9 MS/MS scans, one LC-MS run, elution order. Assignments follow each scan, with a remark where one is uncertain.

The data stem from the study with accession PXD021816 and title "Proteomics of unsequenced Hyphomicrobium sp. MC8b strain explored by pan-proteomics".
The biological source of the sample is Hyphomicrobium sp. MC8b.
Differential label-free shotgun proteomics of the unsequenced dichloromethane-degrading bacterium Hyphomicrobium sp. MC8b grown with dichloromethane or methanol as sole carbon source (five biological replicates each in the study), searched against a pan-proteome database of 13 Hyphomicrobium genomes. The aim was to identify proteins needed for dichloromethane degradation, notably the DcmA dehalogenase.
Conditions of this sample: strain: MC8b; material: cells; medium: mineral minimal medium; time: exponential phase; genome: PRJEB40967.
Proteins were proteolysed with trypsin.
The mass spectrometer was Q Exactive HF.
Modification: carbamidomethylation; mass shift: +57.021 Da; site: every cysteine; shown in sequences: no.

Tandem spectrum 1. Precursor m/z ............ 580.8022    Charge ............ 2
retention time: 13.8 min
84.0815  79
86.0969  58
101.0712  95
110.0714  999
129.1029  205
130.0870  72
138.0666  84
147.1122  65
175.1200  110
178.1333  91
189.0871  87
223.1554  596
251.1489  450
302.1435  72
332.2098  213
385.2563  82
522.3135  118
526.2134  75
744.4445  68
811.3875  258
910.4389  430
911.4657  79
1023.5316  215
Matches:
1. HLVCEHPLR, firm, 99%
Modified residues: only the fixed ones | Formula: C50H81N17O13S
Peak labels: 175.1200 (y1), 385.2563 (y3), 522.3135 (y4), 811.3875 (y6), 910.4389 (y7), 1023.5316 (y8), 251.1489 (b2), 332.2098 (b3-18), 223.1554 (a2), 86.0969 (imm L/I), 110.0714 (imm H)

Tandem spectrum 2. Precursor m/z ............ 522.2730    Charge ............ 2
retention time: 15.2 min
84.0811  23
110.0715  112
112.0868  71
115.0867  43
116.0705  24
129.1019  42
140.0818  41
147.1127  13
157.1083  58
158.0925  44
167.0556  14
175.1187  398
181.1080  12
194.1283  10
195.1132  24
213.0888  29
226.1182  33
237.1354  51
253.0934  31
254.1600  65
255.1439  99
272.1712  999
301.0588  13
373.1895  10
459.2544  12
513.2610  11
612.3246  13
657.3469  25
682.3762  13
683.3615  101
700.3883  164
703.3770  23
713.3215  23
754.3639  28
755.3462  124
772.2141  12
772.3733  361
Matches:
1. RPQFQDPR, good, 95%
Modified residues: none | Formula: C45H70N16O13
Peak labels: 175.1187 (y1), 272.1712 (y2), 254.1600 (b2), 657.3469 (b5), 772.3733 (b6), 157.1083 (y1-18), 158.0925 (y1-17), 255.1439 (y2-17), 237.1354 (b2-17), 754.3639 (b6-18), 755.3462 (b6-17), 213.0888 (int DP), 226.1182 (int PQ), 373.1895 (int PQF), 713.3215 (int PQFQDP), 112.0868 (imm R-17)

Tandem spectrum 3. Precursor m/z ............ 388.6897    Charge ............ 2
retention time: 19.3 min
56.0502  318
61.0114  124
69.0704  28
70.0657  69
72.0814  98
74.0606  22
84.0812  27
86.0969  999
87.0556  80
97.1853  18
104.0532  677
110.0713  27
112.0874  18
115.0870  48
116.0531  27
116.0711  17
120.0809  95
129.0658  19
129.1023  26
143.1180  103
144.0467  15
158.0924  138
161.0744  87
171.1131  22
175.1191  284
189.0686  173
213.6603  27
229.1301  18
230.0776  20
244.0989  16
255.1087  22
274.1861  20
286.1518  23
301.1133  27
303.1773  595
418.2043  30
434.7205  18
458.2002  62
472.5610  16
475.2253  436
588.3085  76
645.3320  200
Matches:
1. MGIGDGAR, firm, 98%
Modified residues: none | Formula: C30H53N11O11S
Peak labels: 175.1191 (y1), 303.1773 (y3), 418.2043 (y4), 475.2253 (y5), 588.3085 (y6), 645.3320 (y7), 189.0686 (b2), 158.0924 (y1-17), 229.1301 (y2-17), 286.1518 (y3-17), 458.2002 (y5-17), 161.0744 (a2), 129.0658 (int GA), 143.1180 (int GI-28), 171.1131 (int GI), 230.0776 (int GDG), 301.1133 (int GDGA), 86.0969 (imm L/I), 104.0532 (imm M), 112.0874 (imm R-17)

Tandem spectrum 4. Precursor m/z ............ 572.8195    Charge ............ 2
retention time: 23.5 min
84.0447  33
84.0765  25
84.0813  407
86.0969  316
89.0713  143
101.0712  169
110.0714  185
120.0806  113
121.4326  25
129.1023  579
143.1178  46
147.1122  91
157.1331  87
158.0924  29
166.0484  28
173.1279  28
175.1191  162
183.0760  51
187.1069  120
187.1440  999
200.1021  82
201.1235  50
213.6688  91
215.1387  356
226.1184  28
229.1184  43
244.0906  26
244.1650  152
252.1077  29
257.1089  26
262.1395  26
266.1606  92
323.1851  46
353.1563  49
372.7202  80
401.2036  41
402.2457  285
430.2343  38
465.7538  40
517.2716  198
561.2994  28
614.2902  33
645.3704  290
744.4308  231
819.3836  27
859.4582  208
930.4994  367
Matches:
1. TLADVKDQVR, firm, 99%
Modified residues: none | Formula: C48H85N15O17
Peak labels: 175.1191 (y1), 402.2457 (y3), 517.2716 (y4), 645.3704 (y5), 323.1851 (y5^2+), 744.4308 (y6), 372.7202 (y6^2+), 859.4582 (y7), 430.2343 (y7^2+), 930.4994 (y8), 465.7538 (y8^2+), 215.1387 (b2), 401.2036 (b4), 158.0924 (y1-17), 187.1440 (a2), 244.0906 (int DQ), 84.0447 (imm Q-17), 84.0813 (imm K-17), 86.0969 (imm L/I), 101.0712 (imm Q)

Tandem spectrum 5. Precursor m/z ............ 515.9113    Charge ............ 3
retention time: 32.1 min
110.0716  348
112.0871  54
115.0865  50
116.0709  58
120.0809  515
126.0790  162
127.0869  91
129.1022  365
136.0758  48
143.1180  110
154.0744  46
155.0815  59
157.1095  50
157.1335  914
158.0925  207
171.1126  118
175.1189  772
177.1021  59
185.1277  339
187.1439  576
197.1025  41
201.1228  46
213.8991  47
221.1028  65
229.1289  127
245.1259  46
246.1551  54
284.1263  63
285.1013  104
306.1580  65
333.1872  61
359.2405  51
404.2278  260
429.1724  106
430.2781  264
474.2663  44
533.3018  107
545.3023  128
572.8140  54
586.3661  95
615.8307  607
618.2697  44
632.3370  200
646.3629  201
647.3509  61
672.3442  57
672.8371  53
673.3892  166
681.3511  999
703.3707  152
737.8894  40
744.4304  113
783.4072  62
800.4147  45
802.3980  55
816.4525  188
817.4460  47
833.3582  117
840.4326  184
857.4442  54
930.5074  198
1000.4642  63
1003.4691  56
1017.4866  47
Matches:
1. M[+15.9949]HGM[+15.9949]SLGPADLAASR, firm, 98%
Modified residues: oxidation on M1 and oxidation on M4 | Formula: C62H104N20O22S2
Peak labels: 175.1189 (y1), 333.1872 (y3), 404.2278 (y4), 632.3370 (y6), 703.3707 (y7), 800.4147 (y8), 857.4442 (y9), 285.1013 (b2), 157.1095 (y1-18), 158.0925 (y1-17), 245.1259 (y2-17), 783.4072 (y8-17), 221.1028 (b2-64), 110.0716 (imm H), 112.0871 (imm R-17)
Looks chimeric with: ALMSGRGEASGVAIAR, charge 3, m/z 515.94; its peaks: 185.1277 (b2), 246.1551 (y2), 359.2405 (y3), 430.2781 (y4), 586.3661 (y6), 744.4304 (y8)

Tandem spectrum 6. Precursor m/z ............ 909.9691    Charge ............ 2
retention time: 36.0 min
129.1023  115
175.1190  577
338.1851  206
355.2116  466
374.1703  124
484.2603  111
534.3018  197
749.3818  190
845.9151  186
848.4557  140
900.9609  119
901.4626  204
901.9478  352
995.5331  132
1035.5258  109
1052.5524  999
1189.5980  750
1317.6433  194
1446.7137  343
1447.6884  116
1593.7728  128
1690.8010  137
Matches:
1. KPFEQHGFVNTPVYR, firm, 99%
Modified residues: none | Formula: C85H123N23O22
Peak labels: 175.1190 (y1), 338.1851 (y2), 534.3018 (y4), 749.3818 (y6), 848.4557 (y7), 995.5331 (y8), 1052.5524 (y9), 1189.5980 (y10), 1446.7137 (y12), 1593.7728 (y13), 1690.8010 (y14), 845.9151 (y14^2+), 1035.5258 (y9-17), 355.2116 (b3-18), 484.2603 (b4-18), 900.9609 (parent-18^2+), 901.4626 (parent-17^2+), 374.1703 (int PFE)

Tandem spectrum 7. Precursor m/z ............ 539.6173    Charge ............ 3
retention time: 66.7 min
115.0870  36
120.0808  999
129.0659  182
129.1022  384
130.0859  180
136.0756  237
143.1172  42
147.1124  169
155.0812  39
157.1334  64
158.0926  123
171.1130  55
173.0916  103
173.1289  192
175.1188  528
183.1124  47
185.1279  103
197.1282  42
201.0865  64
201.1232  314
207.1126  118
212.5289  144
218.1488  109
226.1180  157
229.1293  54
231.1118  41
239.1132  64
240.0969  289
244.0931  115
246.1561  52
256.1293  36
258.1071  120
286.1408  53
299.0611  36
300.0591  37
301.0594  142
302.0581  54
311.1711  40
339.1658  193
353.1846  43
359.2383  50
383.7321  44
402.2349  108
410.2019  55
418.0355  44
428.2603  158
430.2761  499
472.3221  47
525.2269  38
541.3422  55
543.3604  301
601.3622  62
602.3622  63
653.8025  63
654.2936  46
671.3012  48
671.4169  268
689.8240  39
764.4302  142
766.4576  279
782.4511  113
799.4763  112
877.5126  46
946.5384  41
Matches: none found

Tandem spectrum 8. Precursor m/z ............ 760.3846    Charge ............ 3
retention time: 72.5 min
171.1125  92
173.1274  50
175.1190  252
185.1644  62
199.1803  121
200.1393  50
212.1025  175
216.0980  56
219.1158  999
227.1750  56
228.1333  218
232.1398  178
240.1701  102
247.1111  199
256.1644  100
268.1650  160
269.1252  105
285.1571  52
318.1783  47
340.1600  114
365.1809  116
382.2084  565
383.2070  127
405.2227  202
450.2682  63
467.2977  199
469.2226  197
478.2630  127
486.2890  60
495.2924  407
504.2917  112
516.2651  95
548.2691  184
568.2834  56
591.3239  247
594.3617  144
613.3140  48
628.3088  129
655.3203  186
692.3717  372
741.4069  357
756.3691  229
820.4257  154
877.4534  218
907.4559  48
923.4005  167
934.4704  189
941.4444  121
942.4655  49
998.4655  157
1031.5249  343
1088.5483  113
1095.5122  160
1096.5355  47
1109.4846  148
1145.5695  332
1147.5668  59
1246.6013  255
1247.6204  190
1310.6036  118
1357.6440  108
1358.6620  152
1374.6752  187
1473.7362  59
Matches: not identified

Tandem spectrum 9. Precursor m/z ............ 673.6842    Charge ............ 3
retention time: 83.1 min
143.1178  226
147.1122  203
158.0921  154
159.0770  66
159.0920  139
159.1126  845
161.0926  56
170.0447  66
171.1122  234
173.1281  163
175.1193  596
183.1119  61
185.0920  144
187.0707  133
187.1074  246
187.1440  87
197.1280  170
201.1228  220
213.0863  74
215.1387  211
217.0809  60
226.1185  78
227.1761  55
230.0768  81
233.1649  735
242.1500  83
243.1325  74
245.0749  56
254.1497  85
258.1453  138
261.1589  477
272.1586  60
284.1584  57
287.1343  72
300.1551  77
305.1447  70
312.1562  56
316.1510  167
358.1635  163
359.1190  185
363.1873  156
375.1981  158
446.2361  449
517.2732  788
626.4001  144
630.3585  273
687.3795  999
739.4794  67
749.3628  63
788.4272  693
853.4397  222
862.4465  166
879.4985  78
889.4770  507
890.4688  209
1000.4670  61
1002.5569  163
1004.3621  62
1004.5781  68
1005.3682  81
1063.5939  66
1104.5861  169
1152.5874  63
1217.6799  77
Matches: no confident match